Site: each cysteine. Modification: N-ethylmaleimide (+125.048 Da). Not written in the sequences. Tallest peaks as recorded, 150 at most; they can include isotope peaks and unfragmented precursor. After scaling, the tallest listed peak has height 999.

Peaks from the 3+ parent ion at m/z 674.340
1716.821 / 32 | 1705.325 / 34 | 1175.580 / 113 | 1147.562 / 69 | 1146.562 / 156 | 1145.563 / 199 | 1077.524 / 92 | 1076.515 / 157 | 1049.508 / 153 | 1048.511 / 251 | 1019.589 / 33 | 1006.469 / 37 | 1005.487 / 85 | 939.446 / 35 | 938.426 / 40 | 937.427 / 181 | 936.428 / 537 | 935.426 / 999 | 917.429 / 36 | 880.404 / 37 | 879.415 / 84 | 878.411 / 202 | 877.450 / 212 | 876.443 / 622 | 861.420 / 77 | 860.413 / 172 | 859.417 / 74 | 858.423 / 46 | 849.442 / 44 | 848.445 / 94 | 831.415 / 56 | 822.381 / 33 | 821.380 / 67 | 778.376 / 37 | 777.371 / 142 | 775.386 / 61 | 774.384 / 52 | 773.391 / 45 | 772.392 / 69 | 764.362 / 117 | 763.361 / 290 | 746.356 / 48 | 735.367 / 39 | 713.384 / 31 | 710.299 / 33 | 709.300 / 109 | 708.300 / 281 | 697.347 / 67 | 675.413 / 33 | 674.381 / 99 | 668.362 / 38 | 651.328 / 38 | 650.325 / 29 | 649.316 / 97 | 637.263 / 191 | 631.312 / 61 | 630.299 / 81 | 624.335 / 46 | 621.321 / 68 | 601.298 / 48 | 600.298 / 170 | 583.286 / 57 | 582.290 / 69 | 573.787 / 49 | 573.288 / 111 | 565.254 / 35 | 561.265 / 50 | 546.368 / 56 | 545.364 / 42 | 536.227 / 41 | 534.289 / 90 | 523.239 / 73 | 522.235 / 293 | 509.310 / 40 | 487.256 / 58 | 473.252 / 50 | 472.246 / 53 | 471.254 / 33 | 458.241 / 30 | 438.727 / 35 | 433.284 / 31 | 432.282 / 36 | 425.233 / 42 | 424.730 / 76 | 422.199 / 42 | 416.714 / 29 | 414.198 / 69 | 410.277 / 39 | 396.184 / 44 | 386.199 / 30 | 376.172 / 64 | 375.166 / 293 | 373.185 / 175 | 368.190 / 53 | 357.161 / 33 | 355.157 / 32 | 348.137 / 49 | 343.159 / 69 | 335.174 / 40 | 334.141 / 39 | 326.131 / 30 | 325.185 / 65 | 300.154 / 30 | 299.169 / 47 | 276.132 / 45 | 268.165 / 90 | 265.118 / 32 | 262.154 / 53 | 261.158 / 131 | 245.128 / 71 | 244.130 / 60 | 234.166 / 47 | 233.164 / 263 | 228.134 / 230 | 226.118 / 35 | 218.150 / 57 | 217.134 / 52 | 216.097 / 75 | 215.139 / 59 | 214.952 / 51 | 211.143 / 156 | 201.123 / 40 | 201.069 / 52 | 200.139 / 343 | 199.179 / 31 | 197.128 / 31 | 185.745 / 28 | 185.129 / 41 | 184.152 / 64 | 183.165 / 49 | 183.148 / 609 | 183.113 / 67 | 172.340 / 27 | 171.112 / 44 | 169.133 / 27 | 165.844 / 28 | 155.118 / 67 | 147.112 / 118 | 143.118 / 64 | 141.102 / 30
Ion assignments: {"935.426": "y8", "876.443": "b7", "183.148": "internal LP-CO", "936.428": "y8 M+1", "200.139": "a2", "375.166": "y2", "522.235": "y3", "763.361": "b6", "708.300": "y5", "1048.511": "y9", "228.134": "b2", "877.450": "b7 M+1", "878.411": "y7", "1145.563": "y10", "637.263": "y4", "937.427": "y8 M+2", "600.298": "b5", "1146.562": "y10 M+1", "211.143": "internal LP", "1049.508": "y9 M+1", "147.112": "y1", "764.362": "b6 M+1", "573.288": "y10++", "709.300": "y5 M+1", "848.445": "a7", "534.289": "internal KEYL", "268.165": "internal PIG", "879.415": "y7 M+1", "859.417": "b7-NH3", "523.239": "y3 M+1", "343.159": "b3", "1147.562": "y10 M+2", "582.290": "b5-H2O", "821.380": "y6", "325.185": "internal PIGG", "184.152": "internal LP-CO M+1", "143.118": "internal IG-CO", "376.172": "y2 M+1", "244.130": "internal DK", "487.256": "b8++", "831.415": "y14-NH3++", "573.787": "y10++ M+1", "601.298": "b5 M+1", "299.169": "internal GGLA", "849.442": "a7 M+1", "171.112": "internal IG", "185.129": "internal LA", "509.310": "internal PIGGLA", "938.426": "y8 M+3", "735.367": "a6", "334.141": "internal ADF", "438.727": "b7++", "357.161": "y2-H2O", "710.299": "y5 M+2", "822.381": "y6 M+1", "471.254": "b4", "300.154": "internal LAD", "326.131": "b3-NH3"}
Hits:
  NLDKEYLPIGGLADFCK: 99%
Mods: only the fixed ones
Explained intensity: 65%
Bonds covered: 15 of 16
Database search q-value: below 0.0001
Precursor neutral mass: 2019.998 Da
Residues the ladder does not order: N1-L2
Probable co-eluting peptide: FLSQPFQVAEVFTGHMGK, charge 3, m/z 675.01; its peaks: b2 261.158, y3 335.174, y6 630.299, y7 777.371, y10 1076.515, y11 1175.580

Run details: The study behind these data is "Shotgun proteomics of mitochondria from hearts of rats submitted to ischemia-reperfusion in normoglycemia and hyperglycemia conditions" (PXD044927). Sample organism: Rattus norvegicus. The sample: material: cardiac mitochondria; treatment: ex vivo ischemia-reperfusion; medium: hyperglycemic Krebs-Henseleit buffer. The digestion used trypsin. The instrument in this experiment was Q Exactive HF.